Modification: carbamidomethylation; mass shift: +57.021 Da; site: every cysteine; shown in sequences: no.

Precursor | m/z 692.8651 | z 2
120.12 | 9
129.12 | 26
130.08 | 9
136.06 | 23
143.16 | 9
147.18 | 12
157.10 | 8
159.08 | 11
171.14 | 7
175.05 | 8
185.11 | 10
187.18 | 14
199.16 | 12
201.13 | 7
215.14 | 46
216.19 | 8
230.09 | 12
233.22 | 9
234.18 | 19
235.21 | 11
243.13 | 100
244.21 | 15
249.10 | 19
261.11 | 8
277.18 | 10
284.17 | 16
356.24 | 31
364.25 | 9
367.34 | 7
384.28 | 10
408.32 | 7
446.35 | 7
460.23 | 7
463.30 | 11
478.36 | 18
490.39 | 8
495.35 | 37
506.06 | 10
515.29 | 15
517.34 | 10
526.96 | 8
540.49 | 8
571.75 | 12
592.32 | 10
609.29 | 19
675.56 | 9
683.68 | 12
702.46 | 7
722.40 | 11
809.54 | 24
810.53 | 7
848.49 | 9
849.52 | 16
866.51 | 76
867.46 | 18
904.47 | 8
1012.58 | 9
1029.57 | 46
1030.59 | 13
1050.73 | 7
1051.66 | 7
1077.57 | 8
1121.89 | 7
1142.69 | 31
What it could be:
- LELYGSINPNHK (very strong, 99%)
Precursor error: +0.7 ppm
Intensity explained: 61%
Protein match: Porin-like protein BU359 (BU359, P57440)
Neutral mass: 1383.716 Da
Interpreted peaks:
129.12,y1-H2O
136.06,imm. Y
147.18,y1
215.14,a2
243.13,b2
284.17,y2
356.24,b3
478.36,y4-NH3
495.35,y4
515.29,y9²⁺
592.32,y5-NH3
609.29,y5
722.40,y6
809.54,y7
810.53,y7+i
848.49,y8-H2O
849.52,y8-NH3
866.51,y8
867.46,y8+i
1012.58,y9-NH3
1029.57,y9
1030.59,y9+i
1142.69,y10

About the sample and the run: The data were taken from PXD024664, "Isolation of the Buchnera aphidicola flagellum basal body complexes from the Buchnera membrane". Organism: Buchnera aphidicola str. APS (Acyrthosiphon pisum). Experimental condition: strain: APS (symbiont of Acyrthosiphon pisum); material: Buchnera cells isolated from pea aphids; host: Acyrthosiphon pisum line LSR1, 4th instar. Proteins were digested with trypsin. The experiment used Orbitrap Fusion as its mass spectrometer. Fragments were measured at unit resolution, so match them within 0.5 m/z.